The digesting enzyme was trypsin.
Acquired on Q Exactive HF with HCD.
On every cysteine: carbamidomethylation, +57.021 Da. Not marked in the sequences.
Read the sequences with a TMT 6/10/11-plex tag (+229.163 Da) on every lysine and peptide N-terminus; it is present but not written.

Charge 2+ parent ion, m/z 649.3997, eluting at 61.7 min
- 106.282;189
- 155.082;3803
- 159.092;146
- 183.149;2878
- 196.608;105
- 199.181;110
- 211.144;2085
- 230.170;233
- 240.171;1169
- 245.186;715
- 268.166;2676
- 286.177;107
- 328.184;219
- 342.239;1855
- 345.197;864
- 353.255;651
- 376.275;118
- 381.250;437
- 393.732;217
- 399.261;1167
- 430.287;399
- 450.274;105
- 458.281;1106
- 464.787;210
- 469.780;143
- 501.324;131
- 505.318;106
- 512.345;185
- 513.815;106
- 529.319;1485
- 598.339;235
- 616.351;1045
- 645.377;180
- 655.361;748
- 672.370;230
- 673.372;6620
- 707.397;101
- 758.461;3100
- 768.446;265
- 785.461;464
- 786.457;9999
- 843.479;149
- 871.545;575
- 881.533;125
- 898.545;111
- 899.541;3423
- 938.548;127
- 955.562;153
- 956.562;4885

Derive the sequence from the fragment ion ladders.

The precursor's neutral mass is 1296.785 Da, given m/z 649.3997 and charge 2+.

From the C-terminus, the y series, with water plus one proton (19.018) as its origin:
y2 245.186: +226.168 = a mass that would fit L/I + L/I
y3 342.239: +97.053 = P
y4 399.261: +57.022 = G
y5 512.345: +113.084 = L/I
Delta mass, final y ion to intact peptide (MH+): 785.45 = residues not identified by this step

The b series goes from the N-terminus, and its starting value is a proton (1.007):
b1 345.197: +344.190 = D with the terminal +229.16
b2 458.281: +113.084 = L/I
b3 529.319: +71.038 = A
b4 616.351: +87.032 = S
b5 673.372: +57.021 = G
b6 786.457: +113.085 = L/I
b7 899.541: +113.084 = L/I
b8 956.562: +57.021 = G
Subtracting water and the last b ion from MH+: 323.22 = residues not identified by this step

What the steps support is DLASGLLGP(226.168 Da); they leave the rest open. Mass does not tell L from I, so L stands for either.

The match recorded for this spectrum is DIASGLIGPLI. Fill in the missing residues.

226.168: LI, 226.168 by calculation
Peptide mass: 1296.786 Da (calculated).

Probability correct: 95%
Fragment ions: int(GP) 155.082, int(PL-CO) 183.149, int(PL) 211.144, whole tag 230.170, y(2) 245.186, int(IGP) 268.166, y(3) 342.239, b(1) 345.197, y(4)-H2O 381.250, y(4) 399.261, a(2) 430.287, b(2) 458.281, a(3) 501.324, y(5) 512.345, b(3) 529.319, b(4)-H2O 598.339, b(4) 616.351, a(5) 645.377, b(5)-H2O 655.361, b(5) 673.372, a(6) 758.461, b(6)-H2O 768.446, b(6) 786.457, a(7) 871.545, b(7)-H2O 881.533, b(7) 899.541, b(8)-H2O 938.548, b(8) 956.562